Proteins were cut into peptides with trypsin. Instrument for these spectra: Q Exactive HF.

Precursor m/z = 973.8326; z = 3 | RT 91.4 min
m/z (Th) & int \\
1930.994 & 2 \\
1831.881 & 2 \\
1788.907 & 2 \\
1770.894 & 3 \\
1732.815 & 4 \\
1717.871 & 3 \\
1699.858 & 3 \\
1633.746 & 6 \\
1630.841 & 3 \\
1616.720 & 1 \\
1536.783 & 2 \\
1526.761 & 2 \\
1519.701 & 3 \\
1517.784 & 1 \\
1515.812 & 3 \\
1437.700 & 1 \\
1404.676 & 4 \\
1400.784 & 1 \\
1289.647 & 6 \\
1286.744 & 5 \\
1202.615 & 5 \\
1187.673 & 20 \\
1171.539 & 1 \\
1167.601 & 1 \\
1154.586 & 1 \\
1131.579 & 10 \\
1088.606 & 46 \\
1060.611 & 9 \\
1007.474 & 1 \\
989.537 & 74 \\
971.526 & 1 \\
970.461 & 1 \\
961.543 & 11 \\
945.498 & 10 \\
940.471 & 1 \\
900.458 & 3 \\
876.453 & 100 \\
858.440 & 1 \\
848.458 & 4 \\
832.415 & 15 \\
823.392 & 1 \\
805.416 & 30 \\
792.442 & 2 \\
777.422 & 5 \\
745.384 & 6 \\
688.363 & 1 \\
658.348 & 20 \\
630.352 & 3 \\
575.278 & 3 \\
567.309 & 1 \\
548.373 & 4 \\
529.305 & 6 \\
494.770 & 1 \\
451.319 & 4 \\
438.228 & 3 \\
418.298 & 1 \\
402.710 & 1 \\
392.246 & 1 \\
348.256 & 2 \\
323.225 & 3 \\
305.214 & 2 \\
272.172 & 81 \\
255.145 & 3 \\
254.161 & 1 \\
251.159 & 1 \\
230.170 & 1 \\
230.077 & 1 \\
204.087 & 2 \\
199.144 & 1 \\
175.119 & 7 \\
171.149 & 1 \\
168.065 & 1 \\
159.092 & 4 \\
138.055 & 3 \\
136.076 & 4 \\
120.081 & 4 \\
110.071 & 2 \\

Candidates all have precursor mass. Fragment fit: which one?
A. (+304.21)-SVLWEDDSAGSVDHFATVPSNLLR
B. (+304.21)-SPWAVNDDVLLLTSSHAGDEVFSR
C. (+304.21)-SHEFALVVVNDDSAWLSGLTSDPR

C fits best.

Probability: 99%
Ions assigned: immonium H (110.071), immonium F (120.081), immonium W (159.092), internal VV-28 (171.149), y1 (175.119), internal VV (199.144), internal ND (230.077), y2-18 (254.161), y2-17 (255.145), y2 (272.172), tag ion (305.214), b1 (392.246), b2 (529.305), y5 (575.278), a3 (630.352), b3 (658.348), y6 (688.363), y7 (745.384), a4 (777.422), b4 (805.416), y8 (832.415), a5 (848.458), b5-18 (858.440), b5 (876.453), y9 (945.498), a6 (961.543), b6-18 (971.526), b6 (989.537), a7 (1060.611), b7 (1088.606), y10 (1131.579), b8 (1187.673), y11 (1202.615), b9 (1286.744), y12 (1289.647), b10 (1400.784), y13 (1404.676), b11 (1515.812), y14 (1519.701), y15-17 (1616.720), b12 (1630.841), y15 (1633.746), b13-18 (1699.858), b13 (1717.871), y16 (1732.815), b14-18 (1770.894), b14 (1788.907), y17 (1831.881)